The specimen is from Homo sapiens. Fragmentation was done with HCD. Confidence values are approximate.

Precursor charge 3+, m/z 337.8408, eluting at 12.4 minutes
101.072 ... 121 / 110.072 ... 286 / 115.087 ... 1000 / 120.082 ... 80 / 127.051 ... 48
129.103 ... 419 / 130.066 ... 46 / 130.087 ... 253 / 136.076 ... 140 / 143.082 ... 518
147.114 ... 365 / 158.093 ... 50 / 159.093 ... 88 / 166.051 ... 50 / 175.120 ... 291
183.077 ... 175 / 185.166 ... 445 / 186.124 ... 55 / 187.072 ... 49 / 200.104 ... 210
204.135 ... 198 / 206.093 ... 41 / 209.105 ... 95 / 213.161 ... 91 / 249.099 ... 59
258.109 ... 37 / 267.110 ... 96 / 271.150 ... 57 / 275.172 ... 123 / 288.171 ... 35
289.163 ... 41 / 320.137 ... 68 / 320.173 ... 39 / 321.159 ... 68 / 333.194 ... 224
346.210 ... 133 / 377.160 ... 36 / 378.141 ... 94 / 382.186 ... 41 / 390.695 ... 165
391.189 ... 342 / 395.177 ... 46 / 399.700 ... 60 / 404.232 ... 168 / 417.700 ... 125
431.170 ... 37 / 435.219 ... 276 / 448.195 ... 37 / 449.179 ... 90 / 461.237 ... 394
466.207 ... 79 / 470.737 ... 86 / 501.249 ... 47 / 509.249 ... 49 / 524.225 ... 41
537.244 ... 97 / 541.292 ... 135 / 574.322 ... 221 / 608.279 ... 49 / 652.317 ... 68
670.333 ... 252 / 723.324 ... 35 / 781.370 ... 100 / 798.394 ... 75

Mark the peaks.
imm. Q = 101.072, imm. H = 110.072, a2+ = 115.087, y1-H2O+ = 129.103, y1-NH3+ = 130.087, b2+ = 143.082, y1+ = 147.114, imm. W = 159.093, a3+ = 186.124, internal AQ = 200.104, internal HA = 209.105, internal EH-H2O = 249.099, internal QE = 258.109, internal EH = 267.110, y4++ = 271.150, y2+ = 333.194, y6-H2O++ = 390.695, y6-NH3++ = 391.189, y6++ = 399.700, y3+ = 404.232, y7++ = 435.219, internal AQEH = 466.207, y8++ = 470.737, internal EHAW = 524.225, y4+ = 541.292, b6+ = 608.279, y5-H2O+ = 652.317, y5+ = 670.333, y6-NH3+ = 781.370, y6+ = 798.394

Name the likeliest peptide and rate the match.
AAAQEHAWK
Confidence in the match: high

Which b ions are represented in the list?
b2 and b6.

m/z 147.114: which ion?
What appears at m/z 147.114 is y1+, namely the last residue (K), charge 1+.